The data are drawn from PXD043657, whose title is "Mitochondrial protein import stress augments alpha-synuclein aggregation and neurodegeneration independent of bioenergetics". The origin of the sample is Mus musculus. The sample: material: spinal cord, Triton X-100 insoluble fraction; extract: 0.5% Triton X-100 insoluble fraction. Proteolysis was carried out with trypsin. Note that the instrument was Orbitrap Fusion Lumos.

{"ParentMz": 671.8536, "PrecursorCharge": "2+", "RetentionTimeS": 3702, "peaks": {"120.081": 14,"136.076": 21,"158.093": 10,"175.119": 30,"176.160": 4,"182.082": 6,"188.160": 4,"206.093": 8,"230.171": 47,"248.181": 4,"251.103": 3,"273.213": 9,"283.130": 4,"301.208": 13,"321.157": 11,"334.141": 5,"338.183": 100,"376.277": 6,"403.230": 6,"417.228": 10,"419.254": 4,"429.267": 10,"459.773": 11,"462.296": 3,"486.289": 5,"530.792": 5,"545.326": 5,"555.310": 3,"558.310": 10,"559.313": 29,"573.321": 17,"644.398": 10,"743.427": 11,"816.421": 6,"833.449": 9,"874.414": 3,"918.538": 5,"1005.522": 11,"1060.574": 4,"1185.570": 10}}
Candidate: [TMT6plex]-AQGSVAFDYR
Confidence in the match: very high, 99%
Modifications: a TMT 6/10/11-plex tag on the N-terminus; Formula: C57[13C]4H92N15[15N]O18; Calculated monoisotopic mass: 1341.6880 Da; Mass error: +3.5 ppm; Bond coverage: 7 of 9; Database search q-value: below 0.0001; Source protein: Spectrin beta chain (Sptbn2, Q68FG2); Residues: 2281-2290; Taxon: Mus musculus
Peak assignments: 120.081 = imm(F) | 136.076 = imm(Y) | 158.093 = y1-17 | 175.119 = y1 | 230.171 = whole tag | 273.213 = a1 | 301.208 = b1 | 321.157 = y2-17 | 334.141 = internal AFD | 338.183 = y2 | 429.267 = b2 | 486.289 = b3 | 545.326 = a4 | 555.310 = b4-18 | 573.321 = b4 | 743.427 = b6 | 1005.522 = b8